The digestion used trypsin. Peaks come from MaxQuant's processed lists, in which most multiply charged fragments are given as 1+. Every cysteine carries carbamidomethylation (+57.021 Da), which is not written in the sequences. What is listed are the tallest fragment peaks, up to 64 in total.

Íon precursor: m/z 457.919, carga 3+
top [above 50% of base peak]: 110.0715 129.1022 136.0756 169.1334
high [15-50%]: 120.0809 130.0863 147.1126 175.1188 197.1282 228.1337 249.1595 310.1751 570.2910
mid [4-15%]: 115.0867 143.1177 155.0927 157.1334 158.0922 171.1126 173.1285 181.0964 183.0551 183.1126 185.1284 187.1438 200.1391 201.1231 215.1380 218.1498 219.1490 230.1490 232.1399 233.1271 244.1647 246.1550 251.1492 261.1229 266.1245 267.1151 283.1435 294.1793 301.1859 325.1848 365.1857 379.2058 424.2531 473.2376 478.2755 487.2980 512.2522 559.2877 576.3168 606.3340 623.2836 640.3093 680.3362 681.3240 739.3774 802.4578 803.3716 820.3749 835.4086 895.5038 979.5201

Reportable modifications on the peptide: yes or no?
No modifications to list.

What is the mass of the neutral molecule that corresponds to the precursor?
Neutral mass = 3 × (m/z − 1.00728) = 1370.735 Da.

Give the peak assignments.
  147.1126 y(1) +K
  310.1751 y(2) +Y
  473.2376 y(3) +Y
  570.2910 y(4) +P
  835.4086 y(6) +HQ
  197.1282 b(2) +PV
  325.1848 b(4) +AG
  424.2531 b(5) +V
  802.4578 b(8) +IHQ
  129.1022 y(1)-H2O
  130.0863 y(1)-NH3
  681.3240 y(5)-NH3
  169.1334 a(2)
  143.1177 internal VA-CO
  171.1126 internal VA
  228.1337 internal VAG
  233.1271 internal PY-CO
  251.1492 internal IH
  261.1229 internal PY
  266.1245 internal HQ
  379.2058 internal IHQ
  478.2755 internal VIHQ
  110.0715 immonium H
  136.0756 immonium Y

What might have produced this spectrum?
PVAGVIHQPYYK [almost certain, 99%]

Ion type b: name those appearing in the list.
b2, b4, b5 and b8.

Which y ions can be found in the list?
y1, y2, y3, y4 and y6.

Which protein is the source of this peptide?
3'(2'),5'-bisphosphate nucleotidase 1 (LOC118275280, A0A9R0DDB1, Spodoptera frugiperda), residues 180 to 191; number of other genes with the same peptide: 3.

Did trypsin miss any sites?
No site was missed.